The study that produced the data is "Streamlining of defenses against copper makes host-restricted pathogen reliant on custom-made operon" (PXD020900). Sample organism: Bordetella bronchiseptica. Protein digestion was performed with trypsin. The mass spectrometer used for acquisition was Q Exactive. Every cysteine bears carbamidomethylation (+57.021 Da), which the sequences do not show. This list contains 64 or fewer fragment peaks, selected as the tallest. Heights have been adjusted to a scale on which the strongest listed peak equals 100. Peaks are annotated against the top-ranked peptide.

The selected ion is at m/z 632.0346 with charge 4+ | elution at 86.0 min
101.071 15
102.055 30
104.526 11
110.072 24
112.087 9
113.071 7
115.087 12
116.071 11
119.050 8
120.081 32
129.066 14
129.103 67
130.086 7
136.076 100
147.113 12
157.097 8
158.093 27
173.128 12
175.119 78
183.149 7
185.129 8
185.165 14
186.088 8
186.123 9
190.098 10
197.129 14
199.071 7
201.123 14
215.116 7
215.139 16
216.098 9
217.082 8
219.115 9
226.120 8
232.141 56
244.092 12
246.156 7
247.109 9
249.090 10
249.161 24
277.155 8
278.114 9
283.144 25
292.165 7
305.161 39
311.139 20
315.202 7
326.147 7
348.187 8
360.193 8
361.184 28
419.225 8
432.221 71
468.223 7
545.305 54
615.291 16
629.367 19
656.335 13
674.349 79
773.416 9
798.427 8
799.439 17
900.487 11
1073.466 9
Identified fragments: 136.08 [imm. Y]; 674.35 [y6]; 175.12 [y1]; 432.22 [y4]; 232.14 [y2]; 545.31 [y5]; 102.06 [imm. E]; 361.18 [y3]; 158.09 [y1-NH3]; 110.07 [imm. H]; 615.29 [b5]; 101.07 [imm. Q]; 201.12 [int(TV)]; 656.34 [y6-H2O]; 173.13 [int(TV-CO)]; 244.09 [int(NE)]; 1073.47 [b9]; 112.09 [imm. R-NH3]; 278.11 [int(YN)]; 216.10 [int(NE-CO)]; 773.42 [y7]; 185.13 [int(IA)]; 217.08 [int(ES)]; 292.17 [b2]; 199.07 [int(ES-H2O)]; 215.12 [y2-NH3]
ID: YKAHDESNQYNEGDTVEIAEGR
Confidence in the match: 0.90
Modified residues: none; Molecular formula: C105H157N31O42; Mass error: -0.4 ppm; Matched intensity: 58%; Protein match: Small ribosomal subunit protein uS17 (rpsQ, Q7WRB6); Neutral mass: 2524.109 Da; Residues whose order the peaks leave open: Y1-K2, A3-D5, E6-Q9, Y10-T15